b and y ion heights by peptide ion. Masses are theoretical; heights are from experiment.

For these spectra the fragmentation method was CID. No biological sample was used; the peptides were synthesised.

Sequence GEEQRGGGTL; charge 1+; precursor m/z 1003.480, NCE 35
444.173, 1 [b4]
560.315, 5 [y6]
600.274, 31 [b5]
657.295, 5 [b6]
688.374, 100 [y7]
714.317, 3 [b7]
771.338, 4 [b8]
817.416, 88 [y8]
872.386, 14 [b9]
946.459, 1 [y9]

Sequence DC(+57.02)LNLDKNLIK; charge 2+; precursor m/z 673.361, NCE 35
260.197, 25 [y2]
276.065, 37 [b2]
373.281, 9 [y3]
389.149, 62 [b3]
422.269, 2 [y7^2]
430.203, 7 [b7^2]
479.290, 6 [y8^2]
487.324, 41 [y4]
503.192, 16 [b4]
535.832, 23 [y9^2]
543.766, 11 [b9^2]
600.308, 24 [b10^2]
615.419, 60 [y5]
616.276, 95 [b5]
730.446, 23 [y6]
731.303, 2 [b6]
843.530, 7 [y7]
859.398, 24 [b7]
957.573, 100 [y8]
973.441, 9 [b8]
1070.657, 43 [y9]
1086.525, 27 [b9]
1199.609, 37 [b10]

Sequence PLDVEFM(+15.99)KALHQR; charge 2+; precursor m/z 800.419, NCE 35
303.178, 23 [y2]
326.171, 44 [b3]
376.730, 5 [y6^2]
425.239, 23 [b4]
440.236, 87 [y3]
450.248, 5 [y7^2]
488.744, 8 [b8^2]
523.782, 18 [y8^2]
524.263, 8 [b9^2]
553.320, 85 [y4]
554.282, 56 [b5]
580.805, 10 [b10^2]
588.303, 18 [y9^2]
624.358, 100 [y5]
637.837, 64 [y10^2]
649.334, 10 [b11^2]
695.351, 95 [y11^2]
701.350, 28 [b6]
713.363, 21 [b12^2]
751.893, 33 [y12^2]
752.453, 100 [y6]
848.386, 13 [b7]
899.488, 36 [y7]
976.481, 38 [b8]
1046.556, 74 [y8]
1047.518, 67 [b9]
1160.602, 46 [b10]
1175.599, 54 [y9]
1274.667, 13 [y10]
1297.661, 28 [b11]
1389.694, 5 [y11]
1425.719, 28 [b12]

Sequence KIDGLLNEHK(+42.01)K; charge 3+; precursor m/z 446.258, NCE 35
147.113, 1 [y1]
227.642, 4 [y3^2]
242.186, 2 [b2]
292.164, 2 [y4^2]
317.218, 11 [y2]
349.185, 9 [y5^2]
357.213, 3 [b3]
405.727, 6 [y6^2]
414.235, 2 [b4]
442.248, 3 [b8^2]
454.277, 11 [y3]
462.269, 2 [y7^2]
490.780, 16 [y8^2]
510.777, 4 [b9^2]
527.319, 16 [b5]
548.293, 68 [y9^2]
583.320, 8 [y4]
595.830, 12 [b10^2]
604.835, 100 [y10^2]
640.403, 5 [b6]
697.363, 14 [y5]
754.446, 3 [b7]
810.447, 4 [y6]
883.488, 2 [b8]

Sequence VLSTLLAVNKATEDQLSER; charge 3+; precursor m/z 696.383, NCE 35
213.160, 3 [b2]
300.192, 2 [b3]
304.162, 3 [y2]
374.185, 1 [y6^2]
391.194, 17 [y3]
401.239, 2 [b4]
438.707, 3 [y7^2]
489.230, 4 [y8^2]
504.278, 12 [y4]
514.324, 12 [b5]
520.329, 4 [b10^2]
524.749, 1 [y9^2]
555.848, 8 [b11^2]
588.796, 6 [y10^2]
606.372, 10 [b12^2]
627.408, 10 [b6]
632.336, 6 [y5]
645.818, 20 [y11^2]
670.893, 3 [b13^2]
728.406, 6 [b14^2]
730.871, 37 [y13^2]
747.363, 13 [y6]
787.413, 72 [y14^2]
792.436, 14 [b15^2]
797.513, 5 [b8]
843.955, 11 [y15^2]
848.978, 23 [b16^2]
876.406, 11 [y7]
892.494, 6 [b17^2]
894.479, 11 [y16^2]
911.556, 4 [b9]
937.995, 100 [y17^2]
957.015, 1 [b18^2]
977.453, 12 [y8]
994.537, 3 [y18^2]
1039.651, 1 [b10]
1048.491, 5 [y9]
1110.688, 5 [b11]
1211.736, 2 [b12]

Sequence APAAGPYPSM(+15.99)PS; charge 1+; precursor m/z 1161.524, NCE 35
350.138, 2 [y3]
534.223, 34 [y5]
628.309, 67 [b7]
697.286, 1 [y6]
794.339, 42 [y7]
812.394, 14 [b9]
851.360, 74 [y8]
922.398, 34 [y9]
959.429, 100 [b10]
993.435, 25 [y10]
1056.482, 5 [b11]
1090.487, 10 [y11]

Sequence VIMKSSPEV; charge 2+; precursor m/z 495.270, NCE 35
213.160, 38 [b2]
344.200, 18 [b3]
372.210, 3 [b7^2]
389.194, 1 [y7^2]
431.214, 3 [y4]
436.731, 27 [b8^2]
445.736, 5 [y8^2]
472.295, 4 [b4]
518.246, 3 [y5]
559.327, 3 [b5]
646.359, 22 [b6]
743.412, 2 [b7]
777.381, 100 [y7]
872.455, 32 [b8]
890.465, 3 [y8]

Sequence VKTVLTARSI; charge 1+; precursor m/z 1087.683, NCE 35
375.235, 4 [y3]
446.272, 4 [y4]
541.371, 10 [b5]
547.320, 8 [y5]
642.419, 10 [b6]
660.404, 6 [y6]
713.456, 19 [b7]
759.472, 11 [y7]
860.520, 16 [y8]
869.557, 100 [b8]
956.589, 54 [b9]
988.615, 2 [y9]

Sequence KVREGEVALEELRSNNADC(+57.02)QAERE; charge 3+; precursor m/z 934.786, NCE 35
304.162, 3 [y2]
384.272, 2 [b3]
504.241, 2 [y4]
513.314, 2 [b4]
570.336, 1 [b5]
620.830, 1 [b11^2]
632.300, 2 [y5]
699.378, 6 [b6]
725.310, 2 [y12^2]
755.423, 5 [b13^2]
781.852, 43 [y13^2]
792.331, 69 [y6]
798.447, 3 [b7]
846.374, 13 [y14^2]
855.960, 4 [b15^2]
869.484, 4 [b8]
907.357, 8 [y7]
910.895, 1 [y15^2]
912.982, 9 [b16^2]
948.500, 3 [b17^2]
967.437, 2 [y16^2]
978.395, 7 [y8]
982.568, 3 [b9]
1002.956, 4 [y17^2]
1006.014, 100 [b18^2]
1052.490, 11 [y18^2]
1086.029, 1 [b19^2]
1092.438, 3 [y9]
1111.611, 10 [b10]
1145.522, 9 [y20^2]
1150.058, 6 [b20^2]
1185.577, 3 [b21^2]
1206.480, 3 [y10]
1210.043, 13 [y21^2]
1240.653, 23 [b11]
1250.098, 20 [b22^2]
1293.512, 8 [y11]
1353.737, 1 [b12]

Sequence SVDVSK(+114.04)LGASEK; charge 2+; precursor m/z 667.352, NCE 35
276.155, 3 [y2]
302.135, 34 [b3]
363.187, 25 [y3]
401.203, 10 [b4]
423.738, 2 [y7^2]
434.225, 16 [y4]
467.254, 20 [y8^2]
488.235, 7 [b5]
491.246, 77 [y5]
516.788, 18 [y9^2]
574.301, 100 [y10^2]
604.330, 63 [y6]
623.836, 3 [y11^2]
730.373, 14 [b6]
843.457, 32 [b7]
846.468, 32 [y7]
900.479, 9 [b8]
933.500, 93 [y8]
971.516, 19 [b9]
1032.568, 19 [y9]
1058.548, 4 [b10]
1147.595, 30 [y10]
1187.590, 8 [b11]

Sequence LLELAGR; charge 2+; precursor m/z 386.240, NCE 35
227.175, 1 [b2]
232.140, 100 [y2]
356.218, 4 [b3]
416.262, 25 [y4]
540.339, 2 [b5]